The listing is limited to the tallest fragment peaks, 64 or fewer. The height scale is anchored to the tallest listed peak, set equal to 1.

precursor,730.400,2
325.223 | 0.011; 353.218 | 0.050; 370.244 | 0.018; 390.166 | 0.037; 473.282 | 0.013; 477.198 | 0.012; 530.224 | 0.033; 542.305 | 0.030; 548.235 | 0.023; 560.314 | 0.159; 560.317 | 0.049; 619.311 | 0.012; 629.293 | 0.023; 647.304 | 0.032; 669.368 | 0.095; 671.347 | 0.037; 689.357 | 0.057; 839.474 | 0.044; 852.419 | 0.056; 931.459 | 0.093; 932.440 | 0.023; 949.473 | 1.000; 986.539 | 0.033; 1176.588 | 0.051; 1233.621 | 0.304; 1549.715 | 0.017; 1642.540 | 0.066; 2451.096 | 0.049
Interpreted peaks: 949.473 = y8, 1233.621 = y12, 560.314 = y5, 931.459 = y8-H2O, 689.357 = y6, 852.419 = y7, 671.347 = y6-H2O, 390.166 = internal PYE, 647.304 = internal PYESAV, 542.305 = y5-H2O, 548.235 = internal PYESA, 932.440 = y8-NH3, 473.282 = y4, 477.198 = internal PYES
Best match: ILGGGLPYESAVQR (prob. 99%)
PTMs: none
Molecular formula: C65H106N18O20
Monoisotopic mass: 1458.7831 Da
Source protein: Hydrolase, NUDIX family (CD630_07900, Q189Y6)
Location: 34-47
Precursor neutral mass: 1458.785 Da
Residues whose order the peaks leave open: G3-L6, A11-R14

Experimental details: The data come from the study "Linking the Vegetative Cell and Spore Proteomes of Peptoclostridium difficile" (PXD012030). The specimen is from Clostridioides difficile 630. Experimental condition: strain: 630; method: 15N metabolic labelling; ZIC-HILIC fractionation; nanoLC FT-ICR MS/MS. Enzyme: trypsin.